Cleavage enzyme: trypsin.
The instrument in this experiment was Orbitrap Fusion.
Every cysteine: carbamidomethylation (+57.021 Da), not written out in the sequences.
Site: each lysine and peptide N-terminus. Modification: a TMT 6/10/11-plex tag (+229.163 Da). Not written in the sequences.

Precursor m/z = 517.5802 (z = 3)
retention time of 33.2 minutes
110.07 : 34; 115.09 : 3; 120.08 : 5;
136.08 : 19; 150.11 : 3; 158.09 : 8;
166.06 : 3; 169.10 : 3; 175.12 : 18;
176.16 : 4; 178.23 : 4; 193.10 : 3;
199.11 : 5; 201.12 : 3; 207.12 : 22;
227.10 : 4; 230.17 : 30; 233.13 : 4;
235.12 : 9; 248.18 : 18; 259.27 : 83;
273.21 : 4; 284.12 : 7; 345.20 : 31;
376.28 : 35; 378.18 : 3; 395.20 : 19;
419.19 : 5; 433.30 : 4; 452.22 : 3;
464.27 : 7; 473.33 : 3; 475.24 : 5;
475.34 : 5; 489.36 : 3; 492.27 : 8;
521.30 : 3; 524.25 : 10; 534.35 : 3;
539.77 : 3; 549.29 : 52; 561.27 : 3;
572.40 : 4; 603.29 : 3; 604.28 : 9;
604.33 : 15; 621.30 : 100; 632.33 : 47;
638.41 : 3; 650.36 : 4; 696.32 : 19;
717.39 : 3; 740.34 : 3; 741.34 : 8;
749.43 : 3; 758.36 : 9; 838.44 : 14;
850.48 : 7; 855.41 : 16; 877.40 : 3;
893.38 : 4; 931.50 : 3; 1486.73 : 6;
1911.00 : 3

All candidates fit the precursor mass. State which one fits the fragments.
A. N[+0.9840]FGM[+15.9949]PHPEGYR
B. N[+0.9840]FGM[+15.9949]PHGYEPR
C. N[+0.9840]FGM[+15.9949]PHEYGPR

A - N[+0.9840]FGM[+15.9949]PHPEGYR. The number of matched b and y ions is 10 for A, 8 for B and 8 for C.

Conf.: very high, 99%
Fragment annotation: immonium H (110.07); immonium F (120.08); immonium Y (136.08); y1-NH3 (158.09); y1 (175.12); internal PE-CO (199.11); internal PH-CO (207.12); internal PE (227.10); cleaved tag (230.17); internal PH (235.12); internal PEG (284.12); b1 (345.20); y3-NH3 (378.18); y3 (395.20); a2 (464.27); b2-NH3 (475.24); b2 (492.27); y4 (524.25); b3 (549.29); y5-H2O (603.29); y5-NH3 (604.28); y5 (621.30); b4-CH4SO (632.33); b4 (696.32); y6-H2O (740.34); y6 (758.36); y7 (855.41)